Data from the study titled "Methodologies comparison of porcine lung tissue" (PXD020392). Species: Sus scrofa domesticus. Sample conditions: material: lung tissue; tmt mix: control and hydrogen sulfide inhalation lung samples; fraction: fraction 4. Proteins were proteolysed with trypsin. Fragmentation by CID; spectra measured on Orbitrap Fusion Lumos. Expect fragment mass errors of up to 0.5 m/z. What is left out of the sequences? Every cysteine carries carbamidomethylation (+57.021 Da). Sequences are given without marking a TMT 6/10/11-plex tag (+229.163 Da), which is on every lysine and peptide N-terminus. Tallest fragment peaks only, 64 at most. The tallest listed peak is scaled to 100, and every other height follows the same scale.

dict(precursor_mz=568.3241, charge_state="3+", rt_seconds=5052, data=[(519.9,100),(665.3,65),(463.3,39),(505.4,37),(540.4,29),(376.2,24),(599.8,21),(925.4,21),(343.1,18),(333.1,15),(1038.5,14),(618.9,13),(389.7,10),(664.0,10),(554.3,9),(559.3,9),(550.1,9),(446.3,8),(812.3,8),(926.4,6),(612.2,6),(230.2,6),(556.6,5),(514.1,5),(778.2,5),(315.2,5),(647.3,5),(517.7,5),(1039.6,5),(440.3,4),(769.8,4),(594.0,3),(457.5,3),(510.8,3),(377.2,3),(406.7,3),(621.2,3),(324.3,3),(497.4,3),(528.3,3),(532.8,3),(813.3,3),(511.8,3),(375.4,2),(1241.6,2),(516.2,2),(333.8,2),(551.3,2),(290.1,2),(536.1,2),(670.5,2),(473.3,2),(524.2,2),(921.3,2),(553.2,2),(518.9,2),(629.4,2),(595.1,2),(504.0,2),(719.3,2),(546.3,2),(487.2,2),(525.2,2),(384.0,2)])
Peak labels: y1 at 376.2; y2 at 505.4; y3 at 665.3; y3++ at 333.1; y4 at 778.2; y4++ at 389.7; y5++ at 446.3; b2 at 473.3; b5 at 812.3; b5++ at 406.7; b6 at 925.4; b6++ at 463.3; b7 at 1038.5; b7++ at 519.9; b8++ at 599.8; y3-H2O at 647.3; y1 M+1 at 377.2; b5 M+1 at 813.3; b6 M+1 at 926.4; b7 M+1 at 1039.6
Candidate peptides:
1) GWPLELLCEK [low, 60%]
2) GWPLELICEK [low, 40%]